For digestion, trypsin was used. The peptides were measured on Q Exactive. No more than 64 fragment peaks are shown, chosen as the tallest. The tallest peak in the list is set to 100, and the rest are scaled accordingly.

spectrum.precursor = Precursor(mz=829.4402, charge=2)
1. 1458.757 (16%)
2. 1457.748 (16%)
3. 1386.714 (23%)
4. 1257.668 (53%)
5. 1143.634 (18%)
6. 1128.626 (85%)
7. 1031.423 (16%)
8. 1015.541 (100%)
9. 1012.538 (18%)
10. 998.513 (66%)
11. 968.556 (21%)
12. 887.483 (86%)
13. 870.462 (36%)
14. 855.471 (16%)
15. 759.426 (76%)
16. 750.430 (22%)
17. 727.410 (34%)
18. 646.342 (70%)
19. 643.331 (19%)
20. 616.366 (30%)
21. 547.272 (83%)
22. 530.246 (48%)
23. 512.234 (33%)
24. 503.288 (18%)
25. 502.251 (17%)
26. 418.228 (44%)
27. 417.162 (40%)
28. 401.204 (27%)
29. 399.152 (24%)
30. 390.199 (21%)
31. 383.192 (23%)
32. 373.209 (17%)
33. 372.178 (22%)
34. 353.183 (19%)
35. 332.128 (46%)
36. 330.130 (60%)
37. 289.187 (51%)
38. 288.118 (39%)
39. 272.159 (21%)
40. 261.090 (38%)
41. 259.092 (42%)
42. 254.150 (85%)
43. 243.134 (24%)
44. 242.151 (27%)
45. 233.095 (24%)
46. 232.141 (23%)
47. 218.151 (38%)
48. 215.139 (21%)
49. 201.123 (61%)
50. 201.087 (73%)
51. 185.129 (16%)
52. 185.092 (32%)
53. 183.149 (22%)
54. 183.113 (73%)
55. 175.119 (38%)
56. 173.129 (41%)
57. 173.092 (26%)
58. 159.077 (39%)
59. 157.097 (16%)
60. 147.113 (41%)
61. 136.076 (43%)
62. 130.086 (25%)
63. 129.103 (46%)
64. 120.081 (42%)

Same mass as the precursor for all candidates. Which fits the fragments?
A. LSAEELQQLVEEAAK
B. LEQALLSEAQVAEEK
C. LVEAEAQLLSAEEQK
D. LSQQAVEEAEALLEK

Option A. Ion types: b and y; matched: 19 for A, 2 for B, 1 for C and 3 for D.

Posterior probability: 99%
Peak annotations:
1015.541 y9
887.483 y8
254.150 b3-H2O
1128.626 y10
547.272 y5
759.426 y7
201.087 int AE
183.113 b2-H2O
646.342 y6
998.513 y9-NH3
201.123 b2
330.130 int AEE
1257.668 y11
289.187 y3
530.246 b5
129.103 y1-H2O
418.228 y4
259.092 int EE
147.113 y1
173.129 a2
417.162 int SAEE
288.118 int SAE
159.077 int SA
218.151 y2
870.462 y8-NH3
512.234 b5-H2O
401.204 b4
242.151 int LQ
173.092 int AE-CO
130.086 y1-NH3
243.134 int EL
1386.714 y12
383.192 b4-H2O
372.178 int EEL
272.159 b3
215.139 int EL-CO
643.331 b6
1012.538 b9
502.251 a5
373.209 a4
1457.748 y13
1458.757 y13 iso1